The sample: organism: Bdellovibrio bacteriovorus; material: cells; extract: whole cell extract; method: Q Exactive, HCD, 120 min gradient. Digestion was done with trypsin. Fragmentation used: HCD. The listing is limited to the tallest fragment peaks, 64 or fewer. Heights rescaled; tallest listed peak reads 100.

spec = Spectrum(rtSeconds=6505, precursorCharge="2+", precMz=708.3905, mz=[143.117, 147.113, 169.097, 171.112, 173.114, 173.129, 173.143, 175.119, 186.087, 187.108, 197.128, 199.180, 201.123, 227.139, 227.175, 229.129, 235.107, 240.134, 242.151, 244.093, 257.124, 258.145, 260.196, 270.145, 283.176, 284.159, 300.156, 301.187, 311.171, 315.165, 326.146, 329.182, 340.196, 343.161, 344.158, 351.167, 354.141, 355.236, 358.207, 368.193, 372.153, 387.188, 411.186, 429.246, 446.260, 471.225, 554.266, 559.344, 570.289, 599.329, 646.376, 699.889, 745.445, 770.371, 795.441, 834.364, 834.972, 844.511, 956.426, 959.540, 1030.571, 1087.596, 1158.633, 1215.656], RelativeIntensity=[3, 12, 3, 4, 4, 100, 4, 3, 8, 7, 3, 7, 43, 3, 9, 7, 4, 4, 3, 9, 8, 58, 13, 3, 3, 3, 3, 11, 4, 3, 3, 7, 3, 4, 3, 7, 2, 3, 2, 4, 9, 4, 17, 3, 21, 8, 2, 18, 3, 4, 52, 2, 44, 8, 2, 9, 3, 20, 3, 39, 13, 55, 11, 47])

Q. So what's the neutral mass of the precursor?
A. 1414.766 Da = 2 × (m/z − 1.00728).

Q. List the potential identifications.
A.
1. SLGAGADVVSLGEIK	99%

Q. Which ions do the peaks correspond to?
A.
143.117	LG-CO internal
147.113	y1
169.097	VS-H2O internal
171.112	LG internal
173.129	a2
186.087	GAG internal
187.108	VS internal
201.123	b2
240.134	b3-H2O
242.151	LGA internal
244.093	GAD internal
257.124	GAGA internal
258.145	b3
260.196	y2
300.156	LGE internal
301.187	a4
311.171	b4-H2O
329.182	b4
343.161	GADV internal
368.193	b5-H2O
387.188	SLGE internal
446.260	y4
559.344	y5
599.329	y13-H2O++
646.376	y6
745.445	y7
844.511	y8
959.540	y9
1030.571	y10
1087.596	y11
1158.633	y12
1215.656	y13

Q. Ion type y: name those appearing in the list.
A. y1, y2, y4, y5, y6, y7, y8, y9, y10, y11, y12 and y13.